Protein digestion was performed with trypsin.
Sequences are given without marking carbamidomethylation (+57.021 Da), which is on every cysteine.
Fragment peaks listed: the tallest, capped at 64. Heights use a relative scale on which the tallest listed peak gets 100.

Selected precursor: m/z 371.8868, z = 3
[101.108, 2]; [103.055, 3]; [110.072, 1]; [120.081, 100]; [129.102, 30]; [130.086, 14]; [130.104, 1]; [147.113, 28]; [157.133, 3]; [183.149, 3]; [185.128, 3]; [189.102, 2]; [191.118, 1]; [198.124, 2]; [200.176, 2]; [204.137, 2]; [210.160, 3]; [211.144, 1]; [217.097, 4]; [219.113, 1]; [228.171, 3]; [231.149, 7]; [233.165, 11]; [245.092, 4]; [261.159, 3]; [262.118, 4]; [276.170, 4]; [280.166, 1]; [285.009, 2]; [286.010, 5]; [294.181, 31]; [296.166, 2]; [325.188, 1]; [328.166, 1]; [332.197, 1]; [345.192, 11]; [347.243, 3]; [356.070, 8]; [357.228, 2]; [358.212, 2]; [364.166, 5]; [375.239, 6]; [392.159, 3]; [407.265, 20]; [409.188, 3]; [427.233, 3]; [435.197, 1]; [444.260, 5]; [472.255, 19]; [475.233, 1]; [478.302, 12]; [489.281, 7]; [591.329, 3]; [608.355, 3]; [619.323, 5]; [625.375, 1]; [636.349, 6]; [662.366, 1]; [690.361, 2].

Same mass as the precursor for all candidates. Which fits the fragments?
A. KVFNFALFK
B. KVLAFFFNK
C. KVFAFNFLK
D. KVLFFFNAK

A, peptide KVFNFALFK. How many b and y ions match? 10 for A, 3 for B, 6 for C and 3 for D.

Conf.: near certain, 99%
Ion assignments: 101.108 a1; 120.081 F immonium; 129.102 y1-H2O; 130.086 y1-NH3; 130.104 y1-H2O iso1; 147.113 y1; 157.133 int. AL-CO; 185.128 int. AL; 191.118 int. FA-CO; 200.176 a2; 204.137 y3^2; 210.160 b2-H2O; 211.144 b2-NH3; 219.113 int. FA; 228.171 b2; 233.165 int. LF-CO; 261.159 int. LF; 262.118 int. FN; 276.170 y2-H2O; 294.181 y2; 296.166 y7^3; 332.197 int. FAL; 345.192 b6-H2O^2; 347.243 a3; 357.228 b3-H2O; 358.212 b3-NH3; 375.239 b3; 407.265 y3; 409.188 int. FNF; 472.255 b4-NH3; 478.302 y4; 489.281 b4; 608.355 a5; 619.323 b5-NH3; 625.375 y5; 636.349 b5; 690.361 b6-NH3